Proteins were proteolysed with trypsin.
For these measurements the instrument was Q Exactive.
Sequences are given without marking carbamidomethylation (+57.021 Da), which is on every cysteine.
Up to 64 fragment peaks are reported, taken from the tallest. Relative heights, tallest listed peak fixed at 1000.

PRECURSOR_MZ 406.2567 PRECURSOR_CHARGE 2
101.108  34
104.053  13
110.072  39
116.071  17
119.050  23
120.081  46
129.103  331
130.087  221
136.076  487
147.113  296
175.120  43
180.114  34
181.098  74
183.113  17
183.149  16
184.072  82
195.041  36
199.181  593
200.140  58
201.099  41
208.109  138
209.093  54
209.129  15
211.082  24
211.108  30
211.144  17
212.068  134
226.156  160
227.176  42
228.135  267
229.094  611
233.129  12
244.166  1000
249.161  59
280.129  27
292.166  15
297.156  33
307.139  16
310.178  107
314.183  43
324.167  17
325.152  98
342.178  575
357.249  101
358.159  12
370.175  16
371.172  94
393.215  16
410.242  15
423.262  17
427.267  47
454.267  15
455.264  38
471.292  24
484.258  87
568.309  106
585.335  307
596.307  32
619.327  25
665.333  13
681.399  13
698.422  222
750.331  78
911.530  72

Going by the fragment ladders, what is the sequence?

Neutral precursor mass: 810.499 Da, from m/z 406.2567 at charge 2+.

Reading the y ions from the C-terminus, with water plus a proton (19.018) as the start:
y1 147.113: +128.095 = K
y2 244.166: +97.053 = P
y3 357.249: +113.083 = L/I
y4 471.292: +114.043 = N
y5 585.335: +114.043 = N
y6 698.422: +113.087 = L/I
Remaining mass between the last y ion and MH+: 113.08 = L/I

b series, read from the N-terminus, starting from a proton (1.007):
b2 227.176: +226.169 = possibly L/I + L/I
b4 455.264: +228.088 = maybe M + P, or N + N; order not shown
Delta (MH+ - H2O - last b): 338.23 = residues left unassigned

This spectrum was matched to IINNLPK, which has a computed mass of 810.496 Da. Caveat: nothing in these steps tells L from I.

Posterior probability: 99%
Peak labels: 101.108: immonium K, 129.103: y_1-H2O, 130.087: y_1-NH3, 147.113: y_1, 183.149: internal LP-CO, 199.181: a_2, 200.140: internal IN-CO, 201.099: internal NN-CO, 211.144: internal LP, 226.156: y_2-H2O, 227.176: b_2, 228.135: internal IN, 229.094: internal NN, 244.166: y_2, 342.178: internal INN, 357.249: y_3, 427.267: a_4, 454.267: y_4-NH3, 455.264: b_4, 471.292: y_4, 568.309: y_5-NH3, 585.335: y_5, 681.399: y_6-NH3, 698.422: y_6